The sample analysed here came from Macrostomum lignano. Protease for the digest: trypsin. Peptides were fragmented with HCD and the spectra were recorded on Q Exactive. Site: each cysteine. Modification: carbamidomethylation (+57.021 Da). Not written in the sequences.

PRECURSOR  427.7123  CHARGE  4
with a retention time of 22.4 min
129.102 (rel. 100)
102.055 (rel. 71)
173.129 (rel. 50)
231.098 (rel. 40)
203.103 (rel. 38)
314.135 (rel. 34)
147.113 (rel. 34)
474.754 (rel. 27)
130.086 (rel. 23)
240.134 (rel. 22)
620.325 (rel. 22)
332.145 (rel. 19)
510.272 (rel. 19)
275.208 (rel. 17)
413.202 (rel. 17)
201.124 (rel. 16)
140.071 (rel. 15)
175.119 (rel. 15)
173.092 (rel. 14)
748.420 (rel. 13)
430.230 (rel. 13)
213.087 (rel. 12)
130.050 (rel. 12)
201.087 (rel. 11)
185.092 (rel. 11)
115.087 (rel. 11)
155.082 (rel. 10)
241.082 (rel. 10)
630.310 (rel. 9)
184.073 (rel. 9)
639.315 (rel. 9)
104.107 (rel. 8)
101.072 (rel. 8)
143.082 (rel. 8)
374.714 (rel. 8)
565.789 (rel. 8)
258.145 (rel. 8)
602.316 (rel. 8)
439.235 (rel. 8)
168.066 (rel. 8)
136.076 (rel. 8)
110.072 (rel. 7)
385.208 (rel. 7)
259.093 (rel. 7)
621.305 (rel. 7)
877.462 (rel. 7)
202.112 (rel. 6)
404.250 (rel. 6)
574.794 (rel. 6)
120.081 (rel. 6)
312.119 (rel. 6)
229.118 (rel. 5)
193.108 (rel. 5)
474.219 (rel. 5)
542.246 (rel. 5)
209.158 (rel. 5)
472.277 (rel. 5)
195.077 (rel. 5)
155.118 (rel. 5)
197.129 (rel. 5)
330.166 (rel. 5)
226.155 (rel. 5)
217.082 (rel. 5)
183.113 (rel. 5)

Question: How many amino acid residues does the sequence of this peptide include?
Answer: Length: 15 residues.

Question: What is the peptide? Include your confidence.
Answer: TETVEEAAEKSEEKK
Estimated probability: 99%

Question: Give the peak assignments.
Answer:
* 129.10 = y1-H2O
* 102.06 = imm(E)
* 173.13 = internal TV-CO
* 231.10 = b2
* 203.10 = a2
* 314.14 = b3-H2O
* 147.11 = y1
* 474.75 = y8²⁺
* 130.09 = y1-NH3
* 620.33 = y5
* 332.15 = b3
* 510.27 = y9²⁺
* 275.21 = y2
* 413.20 = b4-H2O
* 201.12 = internal TV
* 173.09 = internal EA-CO
* 748.42 = y6
* 430.23 = y7-H2O²⁺
* 213.09 = b2-H2O
* 201.09 = internal EA
* 115.09 = internal AA-CO
* 241.08 = internal EE-H2O
* 630.31 = y11-H2O²⁺
* 639.32 = y11²⁺
* 143.08 = internal AA
* 374.71 = y6²⁺
* 565.79 = y10-H2O²⁺
* 258.15 = y4-H2O²⁺
* 602.32 = y5-H2O
* 439.24 = y7²⁺
* 259.09 = internal EE
* 877.46 = y7
* 404.25 = y3
* 574.79 = y10²⁺
* 229.12 = internal VE
* 474.22 = internal EKSE
* 542.25 = b5-H2O
* 330.17 = internal ETV
* 217.08 = internal SE
* 183.11 = internal TV-H2O

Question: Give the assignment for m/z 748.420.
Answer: Peak m/z 748.420 -> y6: the last 6 residues (KSEEKK), charge 1+.

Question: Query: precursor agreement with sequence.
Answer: The computed m/z is 427.7125; the error is therefore -0.6 ppm.

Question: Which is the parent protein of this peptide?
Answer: Histidine kinase/HSP90-like ATPase domain-containing protein (BOX15_Mlig026879g2, A0A267DKT5), residues 292 to 306 (other genes whose proteins hold it: 6).

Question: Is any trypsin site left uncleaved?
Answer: Uncut after K10 and K14; total 2.